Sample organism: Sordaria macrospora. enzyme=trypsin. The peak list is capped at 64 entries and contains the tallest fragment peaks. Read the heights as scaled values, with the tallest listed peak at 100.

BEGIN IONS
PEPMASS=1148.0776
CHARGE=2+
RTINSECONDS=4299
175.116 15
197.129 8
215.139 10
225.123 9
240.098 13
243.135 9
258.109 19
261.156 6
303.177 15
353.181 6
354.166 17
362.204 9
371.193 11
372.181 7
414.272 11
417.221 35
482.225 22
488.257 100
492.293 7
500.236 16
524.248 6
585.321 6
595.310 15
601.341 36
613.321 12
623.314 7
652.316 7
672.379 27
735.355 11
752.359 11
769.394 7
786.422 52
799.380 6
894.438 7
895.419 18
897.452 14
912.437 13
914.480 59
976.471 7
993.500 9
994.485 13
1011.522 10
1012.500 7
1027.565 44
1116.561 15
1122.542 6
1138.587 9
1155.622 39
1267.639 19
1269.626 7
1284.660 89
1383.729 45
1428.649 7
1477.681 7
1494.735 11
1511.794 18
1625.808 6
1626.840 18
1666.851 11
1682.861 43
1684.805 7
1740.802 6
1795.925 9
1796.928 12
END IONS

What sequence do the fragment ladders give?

The uncharged mass of the precursor at m/z 1148.0776 (2+) is 2294.141 Da.

Beginning at water plus a proton (19.018), read the y ions from the C-terminus:
y1 175.116: +156.098 = R
y2 303.177: +128.061 = Q
y3 417.221: +114.044 = N
y4 488.257: +71.036 = A
y5 601.341: +113.084 = L/I
y6 672.379: +71.038 = A
y7 786.422: +114.043 = N
y8 914.480: +128.058 = Q
y9 1027.565: +113.085 = L/I
y10 1155.622: +128.057 = Q
y11 1284.660: +129.038 = E
y12 1383.729: +99.069 = V
y13 1511.794: +128.065 = Q
y15 1682.861: +171.067 = possibly G + N (order not shown)
Last y ion to MH+: 612.29 = an unresolved gap

From a start of one proton (1.007), the b ions read from the N-terminal end:
b2 243.135: +242.128 = possibly E + L/I, or K + N (order not shown)
b3 372.181: +129.046 = E
b4 500.236: +128.055 = Q
b5 613.321: +113.085 = L/I
b? 912.437: +299.116 = an unresolved gap
b? 1011.522: +99.085 = V

Sequence with mass gaps: <gap 242.128>EQL<gap 171.067>QVEQLQNALANQR. L stands for leucine or isoleucine, which have the same mass.

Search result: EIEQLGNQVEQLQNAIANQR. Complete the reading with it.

The gap of 242.128 is EI, calculated 242.127.
The gap of 171.067 is GN, calculated 171.064.
Total: 2294.161 Da calculated, 2294.141 Da from the precursor.

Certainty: 90%
Annotation:
  175.116 y1
  215.139 a2
  225.123 b2-H2O
  240.098 internal EQ-H2O
  243.135 b2
  258.109 internal EQ
  303.177 y2
  353.181 internal IEQ-H2O
  354.166 b3-H2O
  371.193 internal IEQ
  372.181 b3
  417.221 y3
  482.225 b4-H2O
  488.257 y4
  500.236 b4
  585.321 a5
  595.310 b5-H2O
  601.341 y5
  613.321 b5
  672.379 y6
  769.394 y7-NH3
  786.422 y7
  894.438 b8-H2O
  895.419 b8-NH3
  897.452 y8-NH3
  912.437 b8
  914.480 y8
  993.500 b9-H2O
  994.485 b9-NH3
  1011.522 b9
  1027.565 y9
  1122.542 b10-H2O
  1138.587 y10-NH3
  1155.622 y10
  1267.639 y11-NH3
  1284.660 y11
  1383.729 y12
  1511.794 y13
  1682.861 y15
  1795.925 y16
  1796.928 y16+i